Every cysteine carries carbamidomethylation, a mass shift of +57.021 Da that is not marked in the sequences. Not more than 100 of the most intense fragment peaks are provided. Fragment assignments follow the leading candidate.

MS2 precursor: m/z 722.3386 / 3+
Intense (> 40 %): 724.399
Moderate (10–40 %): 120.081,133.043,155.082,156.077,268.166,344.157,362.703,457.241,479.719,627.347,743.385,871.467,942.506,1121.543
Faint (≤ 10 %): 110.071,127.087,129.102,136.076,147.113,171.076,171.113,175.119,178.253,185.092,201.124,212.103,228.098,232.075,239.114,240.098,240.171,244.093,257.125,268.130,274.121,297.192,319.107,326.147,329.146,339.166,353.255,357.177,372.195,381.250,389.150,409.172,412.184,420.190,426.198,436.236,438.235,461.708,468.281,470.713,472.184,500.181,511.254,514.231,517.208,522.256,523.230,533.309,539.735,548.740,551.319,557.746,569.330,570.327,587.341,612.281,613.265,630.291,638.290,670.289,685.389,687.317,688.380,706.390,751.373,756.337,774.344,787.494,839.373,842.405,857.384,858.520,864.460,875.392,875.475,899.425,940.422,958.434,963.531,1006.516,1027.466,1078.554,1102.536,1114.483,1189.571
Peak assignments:
mz,ion
156.077,y(1)+ +H
257.125,y(2)+ +T
344.157,y(3)+ +S
457.241,y(4)+ +I
570.327,y(5)+ +L
627.347,y(6)+ +G
724.399,y(7)+ +P
362.703,y(7)++
871.467,y(8)+ +F
436.236,y(8)++
942.506,y(9)+ +A
1102.536,y(10)+ +C
1189.571,y(11)+ +S
244.093,b(2)+ +QD
357.177,b(3)+ +L
517.208,b(4)+ +C
630.291,b(5)+ +L
687.317,b(6)+ +G
774.344,b(7)+ +S
875.392,b(8)+ +T
239.114,y(2)-H2O+
326.147,y(3)-H2O+
706.390,y(7)-H2O+
339.166,b(3)-H2O+
500.181,b(4)-NH3+
612.281,b(5)-H2O+
613.265,b(5)-NH3+
670.289,b(6)-NH3+
756.337,b(7)-H2O+
857.384,b(8)-H2O+
958.434,b(9)-H2O+
127.087,PG-CO internal
155.082,PG internal
171.113,LG internal
201.124,IS internal
232.075,CA internal
268.166,PGL internal
274.121,LC internal
319.107,SCA internal
381.250,PGLI internal
389.150,DLC internal
468.281,PGLIS internal
569.330,PGLIST internal
110.071,imm H
120.081,imm F
133.043,imm C(cam)
Leading candidate: QDLCLGSTTSCAFPGLISTH
Assignment confidence: almost certain, 99%
Modifications: only the fixed ones; Calculated mass: 2163.9929 Da; Error: +0.5 ppm; Share of listed intensity explained: 66%; Cleavages seen: 18 of 19; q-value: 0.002; Species: Homo sapiens; Residues the ladder does not order: Q1-D2

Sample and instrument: Species of origin: Homo sapiens. Pulverised disc tissue extracted with 4M GuHCl, ethanol precipitated, reduced/alkylated, trypsin/LysC digested, high-pH reversed-phase fractionated into 4 fractions; nanoLC C18 50 cm, Orbitrap Fusion Lumos, positive DDA, HCD, label-free MaxQuant LFQ. Experimental condition: material: intervertebral disc; extract: 4M guanidine hydrochloride extract, tryptic peptides; fraction: high pH reversed-phase fraction 2. Cleavage enzyme: trypsin. Instrument used: Orbitrap Fusion Lumos. Fragmentation used: HCD.